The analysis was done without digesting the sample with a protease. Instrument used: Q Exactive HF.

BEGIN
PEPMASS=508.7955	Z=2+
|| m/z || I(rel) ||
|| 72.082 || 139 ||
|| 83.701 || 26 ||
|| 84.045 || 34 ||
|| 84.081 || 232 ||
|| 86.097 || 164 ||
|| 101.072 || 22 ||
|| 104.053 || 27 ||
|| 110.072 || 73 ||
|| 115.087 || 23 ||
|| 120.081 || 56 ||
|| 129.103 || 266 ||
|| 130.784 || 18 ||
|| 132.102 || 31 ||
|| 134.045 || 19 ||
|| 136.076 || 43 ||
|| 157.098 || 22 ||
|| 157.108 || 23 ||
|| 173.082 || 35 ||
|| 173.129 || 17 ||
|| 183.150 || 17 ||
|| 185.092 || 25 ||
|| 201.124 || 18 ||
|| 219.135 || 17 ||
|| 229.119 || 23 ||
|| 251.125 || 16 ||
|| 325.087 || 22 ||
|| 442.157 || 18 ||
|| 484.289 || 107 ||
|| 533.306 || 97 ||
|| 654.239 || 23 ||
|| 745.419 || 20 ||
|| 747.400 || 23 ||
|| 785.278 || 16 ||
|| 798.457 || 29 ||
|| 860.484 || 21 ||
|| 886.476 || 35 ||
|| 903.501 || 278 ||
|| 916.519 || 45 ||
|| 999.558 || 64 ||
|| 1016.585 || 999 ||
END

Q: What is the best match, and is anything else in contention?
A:
  RIVDSARSI (confidence 0.99)

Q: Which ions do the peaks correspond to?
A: 1016.585 -> prec | 86.097 -> Imm-L/I | 72.082 -> Imm-V | 484.289 -> b4 | 533.306 -> y5 | 132.102 -> y1 | 798.457 -> b7 | 747.400 -> y7 | 860.484 -> y8 | 201.124 -> y2-18 | 219.135 -> y2

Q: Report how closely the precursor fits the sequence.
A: Error -1.0 ppm vs. calculated m/z 508.7960.

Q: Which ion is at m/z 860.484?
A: For m/z 860.484, the assignment is y8: the last 8 residues (IVDSARSI), charge 1+.

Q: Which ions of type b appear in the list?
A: b4 and b7.